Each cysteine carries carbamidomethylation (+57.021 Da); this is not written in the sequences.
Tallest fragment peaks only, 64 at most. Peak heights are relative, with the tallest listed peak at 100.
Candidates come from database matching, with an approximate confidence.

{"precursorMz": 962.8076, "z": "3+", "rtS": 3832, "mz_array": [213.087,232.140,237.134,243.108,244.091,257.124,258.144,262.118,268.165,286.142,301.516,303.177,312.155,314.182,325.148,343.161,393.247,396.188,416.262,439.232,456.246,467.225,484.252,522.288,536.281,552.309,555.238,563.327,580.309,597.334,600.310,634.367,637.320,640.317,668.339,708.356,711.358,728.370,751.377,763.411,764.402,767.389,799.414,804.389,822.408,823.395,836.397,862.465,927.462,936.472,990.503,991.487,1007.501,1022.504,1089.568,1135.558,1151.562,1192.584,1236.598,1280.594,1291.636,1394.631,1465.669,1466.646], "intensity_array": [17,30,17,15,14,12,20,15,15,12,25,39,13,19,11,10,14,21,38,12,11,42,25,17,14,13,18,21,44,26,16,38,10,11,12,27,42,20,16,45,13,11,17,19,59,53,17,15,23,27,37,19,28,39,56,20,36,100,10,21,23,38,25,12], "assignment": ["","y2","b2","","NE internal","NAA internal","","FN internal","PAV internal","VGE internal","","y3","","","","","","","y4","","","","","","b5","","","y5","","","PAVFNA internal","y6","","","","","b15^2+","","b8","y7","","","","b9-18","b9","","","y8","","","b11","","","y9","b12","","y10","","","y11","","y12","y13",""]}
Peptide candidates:
- HVGELGGTAPAVFNAANEECVEAFLAGR	0.90
Calculated mass: 2885.3766 Da; Error: +8.4 ppm; Intensity explained: 47%; Backbone bonds with an ion: 18 of 27; Protein: 1-deoxy-D-xylulose 5-phosphate reductoisomerase (dxr, A0ABY6ICJ2); Observed mass: 2885.401 Da; Stretches of unproven order: H1-V2, G3-L5, G6-T8, P10-A11, F13-A15, G27-R28

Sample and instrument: This sample is of Streptomyces peucetius subsp. caesius origin. Proteins were digested with trypsin. Fragment spectra were generated by HCD and measured on Q Exactive HF.